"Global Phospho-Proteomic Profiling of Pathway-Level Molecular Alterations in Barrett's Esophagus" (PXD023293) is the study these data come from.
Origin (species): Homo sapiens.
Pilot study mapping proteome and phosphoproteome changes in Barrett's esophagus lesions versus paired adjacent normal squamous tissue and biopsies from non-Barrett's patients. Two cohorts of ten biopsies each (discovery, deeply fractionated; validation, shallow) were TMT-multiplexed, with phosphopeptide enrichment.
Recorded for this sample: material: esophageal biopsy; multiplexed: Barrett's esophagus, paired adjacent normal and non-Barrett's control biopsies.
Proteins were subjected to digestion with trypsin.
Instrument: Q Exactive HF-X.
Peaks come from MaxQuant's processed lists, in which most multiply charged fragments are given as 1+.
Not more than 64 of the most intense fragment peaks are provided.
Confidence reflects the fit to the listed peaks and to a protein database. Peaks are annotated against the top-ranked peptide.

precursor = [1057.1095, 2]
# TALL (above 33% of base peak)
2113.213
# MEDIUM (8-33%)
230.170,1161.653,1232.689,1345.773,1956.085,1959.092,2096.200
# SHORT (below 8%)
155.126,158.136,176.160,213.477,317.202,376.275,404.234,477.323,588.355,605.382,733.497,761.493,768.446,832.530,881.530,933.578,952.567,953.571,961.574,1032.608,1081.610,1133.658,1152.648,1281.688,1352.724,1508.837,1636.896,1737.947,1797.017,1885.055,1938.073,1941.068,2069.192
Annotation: 230.17 (whole tag), 317.20 (b1), 376.28 (y1), 404.23 (b2), 477.32 (y2), 588.36 (y3-NH3), 605.38 (y3), 733.50 (a3), 761.49 (b3), 768.45 (y4), 832.53 (b4), 881.53 (y5), 933.58 (a5), 952.57 (y6), 953.57 (y6 isotope), 961.57 (b5), 1032.61 (b6), 1081.61 (y7), 1133.66 (a7), 1152.65 (y8), 1161.65 (b7), 1232.69 (b8), 1281.69 (y9), 1345.77 (b9), 1352.72 (y10), 1508.84 (b10), 1636.90 (b11), 1737.95 (b12), 1797.02 (y12), 2113.21 (precursor)
Sequences that fit:
1. (+229.16)-SSK(+229.16)AEAEALYQTK(+229.16) (0.99)
Mods: a TMT 6/10/11-plex tag on the N-terminus, a TMT 6/10/11-plex tag on K3 and a TMT 6/10/11-plex tag on K13 | Backbone bonds with an ion: 12 of 12 | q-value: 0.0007 | Species: Homo sapiens | Precursor neutral mass: 2112.204 Da | Order not fixed by the main ion series: none